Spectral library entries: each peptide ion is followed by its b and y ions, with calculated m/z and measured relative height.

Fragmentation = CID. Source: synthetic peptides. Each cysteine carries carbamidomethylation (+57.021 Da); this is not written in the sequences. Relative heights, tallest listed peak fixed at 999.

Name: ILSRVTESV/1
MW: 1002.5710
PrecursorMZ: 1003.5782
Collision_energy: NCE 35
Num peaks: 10
435.209 10 y4
470.309 180 b4
534.277 20 y5
569.377 40 b5
670.425 70 b6
690.378 40 y6
777.410 80 y7
799.467 999 b7
886.499 300 b8
890.494 20 y8

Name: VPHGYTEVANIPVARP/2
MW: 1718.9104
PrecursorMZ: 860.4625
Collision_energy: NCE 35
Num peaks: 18
539.330 160 y5
554.272 10 b5
652.414 30 y6
762.402 999 y14²⁺
766.457 40 y7
784.362 30 b7
802.931 170 b15²⁺
810.928 80 y15²⁺
837.494 100 y8
883.431 30 b8
936.562 40 y9
954.468 20 b9
1065.605 30 y10
1068.511 10 b10
1166.653 60 y11
1181.595 110 b11
1329.716 40 y12
1386.738 60 y13

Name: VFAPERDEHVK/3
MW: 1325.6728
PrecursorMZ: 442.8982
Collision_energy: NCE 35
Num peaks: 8
247.144 180 b2
318.181 40 b3
350.692 30 b6²⁺
505.257 200 y8²⁺
512.283 10 y4
540.775 999 y9²⁺
541.257 789 b9²⁺
614.309 330 y10²⁺

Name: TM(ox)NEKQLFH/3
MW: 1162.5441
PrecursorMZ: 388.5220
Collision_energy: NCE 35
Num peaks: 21
156.077 190 y1
208.618 20 y3²⁺
249.090 80 b2
272.648 70 y4²⁺
303.145 140 y2
310.639 60 b5²⁺
336.695 80 y5²⁺
363.133 30 b3
374.668 50 b6²⁺
401.216 40 y6²⁺
416.229 210 y3
431.210 40 b7²⁺
458.238 999 y7²⁺
492.176 100 b4
504.745 70 b8²⁺
531.755 579 y8²⁺
544.288 150 y4
620.271 70 b5
672.383 10 y5
748.329 10 b6
861.413 20 b7

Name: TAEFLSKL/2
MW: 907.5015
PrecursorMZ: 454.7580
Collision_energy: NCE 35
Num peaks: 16
132.102 100 y1
173.092 410 b2
260.197 160 y2
302.135 200 b3
347.229 320 y3
368.716 80 y6²⁺
389.211 639 b7²⁺
404.234 40 y7²⁺
449.203 40 b4
460.313 110 y4
562.287 260 b5
607.381 470 y5
649.319 230 b6
736.424 999 y6
777.414 739 b7
807.461 30 y7

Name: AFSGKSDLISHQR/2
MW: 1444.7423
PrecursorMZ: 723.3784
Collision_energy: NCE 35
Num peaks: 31
219.113 20 b2
303.178 120 y2
306.145 40 b3
363.166 30 b4
377.222 10 y6²⁺
434.735 30 y7²⁺
440.236 150 y3
460.248 30 b9²⁺
478.251 30 y8²⁺
491.261 100 b5
527.268 799 y4
542.299 150 y9²⁺
570.810 180 y10²⁺
572.293 20 b11²⁺
578.293 110 b6
614.326 829 y11²⁺
636.323 40 b12²⁺
640.353 390 y5
687.860 150 y12²⁺
693.320 410 b7
753.437 579 y6
806.404 160 b8
868.464 280 y7
919.488 280 b9
955.496 999 y8
1006.520 60 b10
1083.591 40 y9
1140.612 70 y10
1143.579 90 b11
1227.644 90 y11
1271.638 90 b12

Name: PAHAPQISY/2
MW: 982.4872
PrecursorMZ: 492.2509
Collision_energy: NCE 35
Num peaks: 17
182.081 280 y1
269.113 719 y2
301.656 120 b6²⁺
306.156 50 b3
358.198 190 b7²⁺
377.193 290 b4
382.197 90 y3
401.714 719 b8²⁺
443.725 30 y8²⁺
474.246 729 b5
510.256 20 y4
602.305 350 b6
607.309 330 y5
678.346 70 y6
715.389 999 b7
802.421 300 b8
886.442 40 y8

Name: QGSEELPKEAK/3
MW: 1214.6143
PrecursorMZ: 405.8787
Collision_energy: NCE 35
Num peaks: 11
218.150 785 y2
273.119 71 b3
286.674 285 y5²⁺
343.216 999 y6²⁺
407.737 143 y7²⁺
472.258 143 y8²⁺
499.743 357 b9²⁺
515.774 214 y9²⁺
535.262 143 b10²⁺
544.285 214 y10²⁺
572.340 214 y5

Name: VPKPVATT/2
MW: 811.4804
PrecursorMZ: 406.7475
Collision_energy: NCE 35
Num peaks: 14
120.066 40 y1
197.128 60 b2
221.113 80 y2
296.694 10 b6²⁺
325.223 40 b3
347.218 220 b7²⁺
357.213 999 y7²⁺
391.219 40 y4
488.271 50 y5
521.345 60 b5
592.382 170 b6
616.366 180 y6
693.429 300 b7
713.419 250 y7

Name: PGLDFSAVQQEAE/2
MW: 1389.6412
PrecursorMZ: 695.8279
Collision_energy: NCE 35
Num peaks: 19
219.098 40 y2
268.166 10 b3
348.140 30 y3
383.193 80 b4
476.199 150 y4
530.261 210 b5
604.257 839 y5
617.293 130 b6
688.330 80 b7
703.326 50 y6
774.363 110 y7
787.398 999 b8
861.395 220 y8
915.457 300 b9
1008.463 50 y9
1043.516 100 b10
1123.490 20 y10
1172.558 150 b11
1243.595 150 b12